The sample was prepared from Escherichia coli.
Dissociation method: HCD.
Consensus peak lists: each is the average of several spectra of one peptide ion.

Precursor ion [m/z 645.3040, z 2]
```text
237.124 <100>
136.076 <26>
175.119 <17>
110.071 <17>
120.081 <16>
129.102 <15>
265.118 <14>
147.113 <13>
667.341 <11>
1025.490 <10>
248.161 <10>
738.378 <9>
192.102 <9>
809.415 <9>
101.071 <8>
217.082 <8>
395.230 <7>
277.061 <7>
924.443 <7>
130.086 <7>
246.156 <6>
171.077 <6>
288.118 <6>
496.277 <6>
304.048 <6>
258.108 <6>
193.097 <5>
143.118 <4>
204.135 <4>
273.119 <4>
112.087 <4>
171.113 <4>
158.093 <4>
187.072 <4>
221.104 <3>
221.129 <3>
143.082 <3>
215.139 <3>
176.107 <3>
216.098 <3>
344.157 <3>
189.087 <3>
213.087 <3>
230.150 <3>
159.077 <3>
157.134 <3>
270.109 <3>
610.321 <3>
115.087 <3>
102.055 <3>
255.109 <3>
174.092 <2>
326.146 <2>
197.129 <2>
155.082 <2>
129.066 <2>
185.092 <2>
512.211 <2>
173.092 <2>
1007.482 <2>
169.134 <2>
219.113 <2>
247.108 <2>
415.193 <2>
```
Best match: TYTDAAGNTFTK, probability 99%
Modified residues: none | Explained intensity: 71% | Bonds covered: 10 of 11 | Protein match: Membrane protein insertase YidC (yidC, P25714) | Protein positions: 152-163 | Organism: Escherichia coli
Assignments:
101.071	AG-CO internal
115.087	AA-CO internal
120.081	immonium F
129.066	AG internal
129.102	y_1-H2O
130.086	y_1-NH3
136.076	immonium Y
143.082	AA internal
147.113	y_1
159.077	DA-CO internal
187.072	DA internal
189.087	TD-CO internal
216.098	NT internal
217.082	TD internal
230.150	y_2-H2O
237.124	a_2
247.108	b_2-H2O
248.161	y_2
255.109	GNT-H2O internal
258.108	DAA internal
265.118	b_2
270.109	TDA-H2O internal
273.119	GNT internal
288.118	TDA internal
344.157	AGNT internal
395.230	y_3
496.277	y_4
610.321	y_5
667.341	y_6
738.378	y_7
809.415	y_8
924.443	y_9
1007.482	y_10-H2O
1025.490	y_10